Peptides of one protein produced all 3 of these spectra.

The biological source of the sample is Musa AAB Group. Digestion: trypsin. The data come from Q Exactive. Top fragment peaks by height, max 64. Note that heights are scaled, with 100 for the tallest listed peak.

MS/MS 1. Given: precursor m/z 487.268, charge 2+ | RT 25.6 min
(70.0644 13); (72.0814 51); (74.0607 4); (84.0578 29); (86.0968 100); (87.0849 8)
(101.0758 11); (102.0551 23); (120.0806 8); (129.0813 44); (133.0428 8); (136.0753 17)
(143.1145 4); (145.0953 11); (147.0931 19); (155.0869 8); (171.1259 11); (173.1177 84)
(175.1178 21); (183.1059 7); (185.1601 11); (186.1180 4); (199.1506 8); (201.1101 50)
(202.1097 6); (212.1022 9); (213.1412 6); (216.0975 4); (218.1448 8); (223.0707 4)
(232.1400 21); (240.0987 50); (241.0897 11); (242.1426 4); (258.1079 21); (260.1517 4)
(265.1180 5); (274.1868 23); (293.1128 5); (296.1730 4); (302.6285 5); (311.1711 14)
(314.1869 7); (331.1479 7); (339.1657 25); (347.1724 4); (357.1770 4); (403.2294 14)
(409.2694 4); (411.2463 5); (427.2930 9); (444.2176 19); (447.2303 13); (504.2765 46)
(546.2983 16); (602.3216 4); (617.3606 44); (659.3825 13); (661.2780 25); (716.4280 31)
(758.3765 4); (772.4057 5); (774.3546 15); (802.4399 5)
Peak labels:
  72.08 imm(V)
  74.06 imm(T)
  86.10 imm(L/I)
  102.06 a1
  175.12 y1
  240.10 b2-H2O
  258.11 b2
  274.19 y2
  339.17 b3-H2O
  357.18 b3
  403.23 y3
  504.28 y4
  617.36 y5
  716.43 y6
Best candidate: EQVLTEVR, 0.99

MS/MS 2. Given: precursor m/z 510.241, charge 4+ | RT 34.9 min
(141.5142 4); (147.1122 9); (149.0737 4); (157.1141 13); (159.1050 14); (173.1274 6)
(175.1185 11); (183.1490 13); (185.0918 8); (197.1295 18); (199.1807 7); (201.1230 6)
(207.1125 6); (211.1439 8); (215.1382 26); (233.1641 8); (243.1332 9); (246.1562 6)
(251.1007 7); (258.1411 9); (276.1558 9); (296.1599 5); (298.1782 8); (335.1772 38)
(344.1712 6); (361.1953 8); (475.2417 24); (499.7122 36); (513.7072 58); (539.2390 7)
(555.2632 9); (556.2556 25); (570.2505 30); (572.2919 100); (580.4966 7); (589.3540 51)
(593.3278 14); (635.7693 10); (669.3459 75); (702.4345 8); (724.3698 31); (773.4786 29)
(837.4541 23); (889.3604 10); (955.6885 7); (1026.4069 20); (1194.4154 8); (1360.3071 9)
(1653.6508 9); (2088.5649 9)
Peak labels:
  175.12 y1
  197.13 int. VP
  335.18 y5^2
  344.17 y2-NH3
  361.20 y2
  475.24 y3
  513.71 b8^2
  555.26 y4-NH3
  570.25 b9^2
  572.29 y4
  635.77 b10^2
  669.35 y5
  1026.41 b8
Best candidate: SC[Carbamidomethyl]DFLHEHLMVPPNWR, 0.99

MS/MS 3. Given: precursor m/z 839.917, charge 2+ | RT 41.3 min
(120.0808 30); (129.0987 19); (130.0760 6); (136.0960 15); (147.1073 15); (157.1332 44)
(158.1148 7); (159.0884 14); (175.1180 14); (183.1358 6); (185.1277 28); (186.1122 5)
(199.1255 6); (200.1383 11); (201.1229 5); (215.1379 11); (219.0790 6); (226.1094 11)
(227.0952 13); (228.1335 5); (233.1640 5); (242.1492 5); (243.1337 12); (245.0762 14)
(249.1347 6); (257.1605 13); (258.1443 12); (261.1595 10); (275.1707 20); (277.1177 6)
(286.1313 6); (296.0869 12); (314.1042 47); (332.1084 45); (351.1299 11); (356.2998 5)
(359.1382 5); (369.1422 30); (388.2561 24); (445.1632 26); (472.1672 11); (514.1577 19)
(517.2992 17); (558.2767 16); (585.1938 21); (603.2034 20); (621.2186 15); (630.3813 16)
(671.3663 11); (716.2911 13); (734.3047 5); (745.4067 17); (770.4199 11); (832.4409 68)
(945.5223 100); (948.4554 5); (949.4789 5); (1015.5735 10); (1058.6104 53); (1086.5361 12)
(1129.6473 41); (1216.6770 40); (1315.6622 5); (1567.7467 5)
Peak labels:
  157.13 int. AI-CO
  185.13 int. AI
  201.12 int. IS
  215.14 int. LE-CO
  219.08 int. SM
  242.15 int. LQ
  243.13 int. LE
  245.08 b2
  257.16 y2-H2O
  258.14 y2-NH3
  275.17 y2
  332.11 b3
  388.26 y3
  517.30 y4
  603.20 b6-H2O
  621.22 b6
  630.38 y5
  716.29 b7-H2O
  734.30 b7
  745.41 y6
  832.44 y7
  945.52 y8
  1058.61 y9
  1129.65 y10
  1216.68 y11
Best candidate: EDSMSAIISDLELQK, 0.99

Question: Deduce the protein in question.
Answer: (wild Malaysian banana) hypothetical protein (GSMUA_91550.1, A0A804KCN8, Musa acuminata).

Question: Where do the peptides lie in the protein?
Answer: EDSMSAIISDLELQK (58-72), EQVLTEVR (274-281), SCDFLHEHLMVPPNWR (450-465).

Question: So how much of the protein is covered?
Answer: Out of 508 residues, 39; that is 8%.